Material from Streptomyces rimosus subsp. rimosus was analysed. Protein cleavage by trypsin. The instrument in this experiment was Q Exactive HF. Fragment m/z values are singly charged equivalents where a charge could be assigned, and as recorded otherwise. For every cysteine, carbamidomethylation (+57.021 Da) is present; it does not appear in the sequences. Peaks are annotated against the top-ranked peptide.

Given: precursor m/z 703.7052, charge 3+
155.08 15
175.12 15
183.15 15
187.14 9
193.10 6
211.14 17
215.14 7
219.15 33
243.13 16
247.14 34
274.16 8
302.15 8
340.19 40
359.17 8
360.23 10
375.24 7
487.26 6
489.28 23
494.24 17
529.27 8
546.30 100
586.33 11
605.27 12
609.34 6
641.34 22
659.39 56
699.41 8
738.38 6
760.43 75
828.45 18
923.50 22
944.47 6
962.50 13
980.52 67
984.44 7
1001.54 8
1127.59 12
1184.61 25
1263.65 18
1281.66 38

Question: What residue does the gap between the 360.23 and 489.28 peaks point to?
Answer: The interval measures 129.05 and matches glutamate (E), residue mass 129.04.

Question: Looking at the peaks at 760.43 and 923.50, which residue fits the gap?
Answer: Gap of 163.07 observed, consistent with residue mass 163.06 for tyrosine (Y).

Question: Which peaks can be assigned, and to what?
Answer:
y1	175.12
y3	375.24
y5	546.30
y6	659.39
y7	760.43
y8	923.50
y9	980.52
y10	1127.59
y11	1184.61
y12	1281.66
y12^2	641.34
b2	247.14
b3	360.23
b4	489.28
b5	586.33
b6	699.41
b7	828.45
y5-NH3	529.27
y12-H2O	1263.65
a2	219.15
PG internal	155.08
PL-CO internal	183.15
TL-CO internal	187.14
PL internal	211.14
TL internal	215.14
IE internal	243.13
PGF internal	302.15
IEP internal	340.19
PGFG internal	359.17

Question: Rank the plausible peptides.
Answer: FVIEPLEPGFGYTLGNSLR (secure)

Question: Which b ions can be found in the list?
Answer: b2, b3, b4, b5, b6 and b7.

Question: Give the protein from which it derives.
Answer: DNA-directed RNA polymerase subunit alpha (rpoA, A0ABY3Z5Y0), residues 21 to 39.

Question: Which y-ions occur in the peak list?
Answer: y1, y3, y5, y6, y7, y8, y9, y10, y11 and y12.

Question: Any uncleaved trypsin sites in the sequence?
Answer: None present.